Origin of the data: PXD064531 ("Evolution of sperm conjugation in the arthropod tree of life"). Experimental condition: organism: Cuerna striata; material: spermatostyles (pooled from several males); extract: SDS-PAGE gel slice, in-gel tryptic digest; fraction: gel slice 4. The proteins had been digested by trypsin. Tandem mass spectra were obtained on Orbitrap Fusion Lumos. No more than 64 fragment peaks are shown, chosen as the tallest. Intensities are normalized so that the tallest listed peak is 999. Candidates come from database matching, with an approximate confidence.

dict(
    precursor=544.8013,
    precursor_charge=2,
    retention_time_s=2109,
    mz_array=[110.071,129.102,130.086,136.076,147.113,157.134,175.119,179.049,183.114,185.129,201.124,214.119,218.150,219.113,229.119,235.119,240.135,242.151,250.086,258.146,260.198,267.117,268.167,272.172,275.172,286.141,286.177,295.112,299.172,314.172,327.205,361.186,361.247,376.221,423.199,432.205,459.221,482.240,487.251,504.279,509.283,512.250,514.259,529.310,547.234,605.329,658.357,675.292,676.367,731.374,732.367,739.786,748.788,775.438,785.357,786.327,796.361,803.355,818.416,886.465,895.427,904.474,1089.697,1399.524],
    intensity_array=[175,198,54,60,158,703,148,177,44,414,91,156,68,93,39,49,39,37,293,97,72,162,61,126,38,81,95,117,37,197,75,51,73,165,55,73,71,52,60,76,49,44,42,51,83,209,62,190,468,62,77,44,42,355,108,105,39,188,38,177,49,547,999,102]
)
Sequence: AIEVATQTQK 99%
Molecular formula: C46H81N13O17; Calculated monoisotopic mass: 1087.5873 Da; Precursor mass error: +0.7 ppm; Explained intensity: 48%; Backbone bonds with an ion: 9 of 9; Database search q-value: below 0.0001; Source protein: Multifunctional fusion protein (g.33760, A0A1B6GJ23); Location: 110-119; Precursor neutral mass: 1087.588 Da; Order taken from the database: none
Labelled peaks: y1-H2O+ 129.102, y1-NH3+ 130.086, y1+ 147.113, a2+ 157.134, b2+ 185.129, EV-CO internal 201.124, EV internal 229.119, y2-NH3+ 258.146, y2+ 275.172, a3+ 286.177, b3+ 314.172, y3+ 376.221, TQTQ internal 459.221, y4-NH3+ 487.251, y4+ 504.279, y9++ 509.283, y5+ 605.329, y6-H2O+ 658.357, y6+ 676.367, y7+ 775.438, y8-H2O+ 886.465, y8+ 904.474